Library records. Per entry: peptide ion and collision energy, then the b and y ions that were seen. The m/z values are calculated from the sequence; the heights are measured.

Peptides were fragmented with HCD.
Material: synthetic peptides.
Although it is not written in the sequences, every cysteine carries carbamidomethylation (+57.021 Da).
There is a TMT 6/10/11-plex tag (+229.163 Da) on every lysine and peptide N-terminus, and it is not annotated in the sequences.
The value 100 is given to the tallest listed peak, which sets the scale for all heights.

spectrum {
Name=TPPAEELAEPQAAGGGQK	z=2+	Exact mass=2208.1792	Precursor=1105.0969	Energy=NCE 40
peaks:
331.218 -- 57 [b1+], 376.276 -- 33 [y1+], 428.271 -- 1 [b2+], 504.334 -- 11 [y2+], 521.796 -- 2 [y9++],
561.356 -- 19 [y3+], 596.361 -- 5 [b4+], 618.377 -- 20 [y4+], 675.399 -- 49 [y5+], 725.403 -- 11 [b5+],
746.436 -- 36 [y6+], 817.473 -- 32 [y7+], 854.446 -- 19 [b6+], 939.992 -- 7 [y17++], 945.531 -- 7 [y8+],
967.530 -- 12 [b7+], 1038.567 -- 11 [b8+], 1042.584 -- 100 [y9+], 1167.609 -- 14 [b9+], 1171.627 -- 12 [y10+],
1242.664 -- 13 [y11+], 1355.748 -- 6 [y12+], 1392.721 -- 2 [b11+], 1484.791 -- 2 [y13+], 1613.833 -- 2 [y14+],
1684.870 -- 1 [y15+], 1781.923 -- 2 [y16+], 1878.976 -- 3 [y17+]
}

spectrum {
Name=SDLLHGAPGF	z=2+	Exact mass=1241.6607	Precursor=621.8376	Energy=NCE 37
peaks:
166.086 -- 4 [y1+], 223.108 -- 6 [y2+], 317.202 -- 2 [b1+], 320.160 -- 47 [y3+], 391.198 -- 3 [y4+],
398.232 -- 36 [b5++], 426.742 -- 61 [b6++], 432.229 -- 35 [b2+], 462.261 -- 11 [b7++], 545.313 -- 51 [b3+],
585.278 -- 2 [y6+], 658.397 -- 100 [b4+], 795.456 -- 15 [b5+], 852.478 -- 36 [b6+], 923.515 -- 13 [b7+]
}

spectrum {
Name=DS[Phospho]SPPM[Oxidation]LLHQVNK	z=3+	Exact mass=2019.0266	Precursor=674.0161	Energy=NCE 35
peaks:
345.197 -- 34 [b1+], 376.276 -- 58 [y1+], 427.756 -- 63 [y5++], 484.298 -- 6 [y6++], 490.319 -- 76 [y2+],
512.195 -- 9 [b2+], 540.840 -- 4 [y7++], 589.387 -- 100 [y3+], 599.228 -- 16 [b3+], 614.358 -- 17 [y8++],
696.280 -- 6 [b4+], 711.410 -- 6 [y10++], 716.331 -- 5 [b10++], 717.446 -- 79 [y4+], 754.926 -- 4 [y11++],
854.505 -- 48 [y5+], 940.368 -- 14 [b6+], 967.589 -- 7 [y6+], 1053.453 -- 8 [b7+], 1166.537 -- 4 [b8+]
}

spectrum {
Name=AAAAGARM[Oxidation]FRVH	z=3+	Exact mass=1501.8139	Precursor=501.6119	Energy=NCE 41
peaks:
156.077 -- 100 [y1+], 255.145 -- 15 [y2+], 279.661 -- 1 [y4++], 301.207 -- 21 [b1+], 353.179 -- 1 [y5++],
372.244 -- 37 [b2+], 399.743 -- 30 [b7++], 411.246 -- 8 [y3+], 443.282 -- 81 [b3+], 473.261 -- 1 [b8++],
514.319 -- 35 [b4+], 546.795 -- 2 [b9++], 558.315 -- 17 [y4+], 571.340 -- 53 [b5+], 674.379 -- 3 [b11++],
705.350 -- 2 [y5+]
}

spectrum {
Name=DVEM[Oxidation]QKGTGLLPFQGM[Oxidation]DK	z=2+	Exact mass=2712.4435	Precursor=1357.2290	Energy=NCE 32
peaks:
345.197 -- 15 [b1+], 376.276 -- 100 [y1+], 444.266 -- 4 [b2+], 491.303 -- 11 [y2+], 573.308 -- 15 [b3+],
695.360 -- 15 [y4+], 720.344 -- 4 [b4+], 823.418 -- 11 [y5+], 823.963 -- 4 [b11++], 848.402 -- 7 [b5+],
933.532 -- 4 [y13++], 997.561 -- 4 [y14++], 1067.539 -- 78 [y7+], 1071.079 -- 7 [y15++], 1135.600 -- 4 [y16++],
1169.595 -- 7 [b17++], 1180.623 -- 15 [y8+], 1185.134 -- 19 [y17++], 1205.660 -- 19 [b6+], 1262.682 -- 7 [b7+],
1350.729 -- 11 [y10+], 1363.729 -- 7 [b8+], 1451.777 -- 4 [y11+], 1508.798 -- 7 [y12+], 1533.835 -- 11 [b10+],
1646.919 -- 33 [b11+]
}

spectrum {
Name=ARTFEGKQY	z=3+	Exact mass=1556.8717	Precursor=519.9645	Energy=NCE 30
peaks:
182.081 -- 31 [y1+], 229.158 -- 27 [b2++], 279.682 -- 27 [b3++], 301.207 -- 7 [b1+], 310.140 -- 14 [y2+],
353.216 -- 12 [b4++], 417.737 -- 100 [b5++], 427.234 -- 4 [y5++], 446.248 -- 8 [b6++], 457.308 -- 3 [b2+],
624.877 -- 8 [b7++], 629.343 -- 4 [y8++], 667.398 -- 12 [y3+], 688.906 -- 6 [b8++], 724.419 -- 61 [y4+],
834.467 -- 6 [b5+], 853.462 -- 11 [y5+], 891.489 -- 3 [b6+], 1000.530 -- 9 [y6+], 1101.578 -- 4 [y7+]
}

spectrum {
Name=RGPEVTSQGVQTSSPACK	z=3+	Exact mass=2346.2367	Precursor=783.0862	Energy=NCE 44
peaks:
222.150 -- 2 [b2++], 268.657 -- 2 [y2++], 270.676 -- 4 [b3++], 304.175 -- 1 [y3++], 335.198 -- 46 [b4++],
352.702 -- 10 [y4++], 376.276 -- 60 [y1+], 384.732 -- 9 [b5++], 386.271 -- 26 [b1+], 435.256 -- 17 [b6++],
443.293 -- 4 [b2+], 478.772 -- 16 [b7++], 536.306 -- 85 [y2+], 542.801 -- 41 [b8++], 571.312 -- 65 [b9++],
607.344 -- 69 [y3+], 620.846 -- 13 [b10++], 669.388 -- 37 [b4+], 684.875 -- 13 [b11++], 704.396 -- 100 [y4+],
768.457 -- 9 [b5+], 791.428 -- 24 [y5+], 869.504 -- 8 [b6+], 878.460 -- 23 [y6+], 956.536 -- 16 [b7+],
979.508 -- 12 [y7+], 1084.595 -- 14 [b8+], 1107.567 -- 5 [y8+], 1141.616 -- 39 [b9+], 1240.685 -- 9 [b10+],
1368.743 -- 2 [b11+]
}

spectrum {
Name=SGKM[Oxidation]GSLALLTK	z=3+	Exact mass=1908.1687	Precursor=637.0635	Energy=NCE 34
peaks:
295.707 -- 2 [y3++], 317.202 -- 11 [b1+], 352.249 -- 64 [y4++], 366.244 -- 10 [b3++], 374.224 -- 2 [b2+],
376.276 -- 50 [y1+], 439.762 -- 9 [b4++], 468.273 -- 6 [b5++], 477.323 -- 98 [y2+], 511.789 -- 31 [b6++],
568.331 -- 50 [b7++], 589.854 -- 11 [y9++], 590.407 -- 85 [y3+], 603.849 -- 100 [b8++], 660.391 -- 71 [b9++],
703.492 -- 47 [y4+], 716.934 -- 27 [b10++], 767.457 -- 10 [b11++], 774.529 -- 35 [y5+], 796.994 -- 4 [y11++],
887.613 -- 10 [y6+], 974.645 -- 2 [y7+], 1031.666 -- 6 [y8+]
}

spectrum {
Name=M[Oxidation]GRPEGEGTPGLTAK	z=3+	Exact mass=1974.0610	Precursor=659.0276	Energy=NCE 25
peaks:
274.684 -- 2 [y3++], 295.668 -- 12 [b3++], 376.276 -- 23 [y1+], 377.206 -- 4 [b1+], 408.263 -- 100 [y6++],
408.715 -- 37 [b5++], 447.313 -- 30 [y2+], 458.787 -- 4 [y7++], 501.747 -- 38 [b7++], 530.258 -- 7 [b8++],
548.361 -- 51 [y3+], 580.782 -- 65 [b9++], 590.328 -- 3 [b3+], 657.819 -- 20 [b11++], 661.445 -- 11 [y4+],
693.377 -- 5 [y12++], 714.361 -- 48 [b12++], 718.466 -- 15 [y5+], 764.885 -- 25 [b13++], 799.939 -- 19 [y14++],
815.519 -- 59 [y6+], 873.445 -- 11 [b6+], 916.567 -- 4 [y7+], 973.588 -- 17 [y8+], 1159.652 -- 12 [y10+],
1160.557 -- 19 [b9+], 1385.747 -- 3 [y12+]
}

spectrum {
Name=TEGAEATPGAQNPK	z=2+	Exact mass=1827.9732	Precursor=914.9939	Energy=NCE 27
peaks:
331.218 -- 11 [b1+], 376.276 -- 6 [y1+], 460.260 -- 27 [b2+], 470.774 -- 3 [y7++], 473.328 -- 97 [y2+],
517.282 -- 6 [b3+], 521.298 -- 2 [y8++], 587.371 -- 26 [y3+], 588.319 -- 13 [b4+], 715.430 -- 10 [y4+],
717.362 -- 31 [b5+], 749.889 -- 2 [y13++], 786.467 -- 4 [y5+], 788.399 -- 31 [b6+], 843.489 -- 4 [y6+],
889.446 -- 100 [b7+], 940.541 -- 99 [y7+], 1041.589 -- 17 [y8+], 1043.521 -- 4 [b9+], 1112.626 -- 13 [y9+],
1114.558 -- 7 [b10+], 1241.669 -- 6 [y10+], 1242.616 -- 9 [b11+], 1356.659 -- 17 [b12+]
}

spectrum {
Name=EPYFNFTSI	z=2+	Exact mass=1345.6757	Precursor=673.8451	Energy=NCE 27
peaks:
132.102 -- 9 [y1+], 219.134 -- 50 [y2+], 320.182 -- 15 [y3+], 359.213 -- 14 [b1+], 456.266 -- 2 [b2+],
467.250 -- 3 [y4+], 581.293 -- 2 [y5+], 619.329 -- 53 [b3+], 766.397 -- 38 [b4+], 880.440 -- 100 [b5+],
1027.509 -- 38 [b6+], 1128.556 -- 23 [b7+], 1215.588 -- 4 [b8+]
}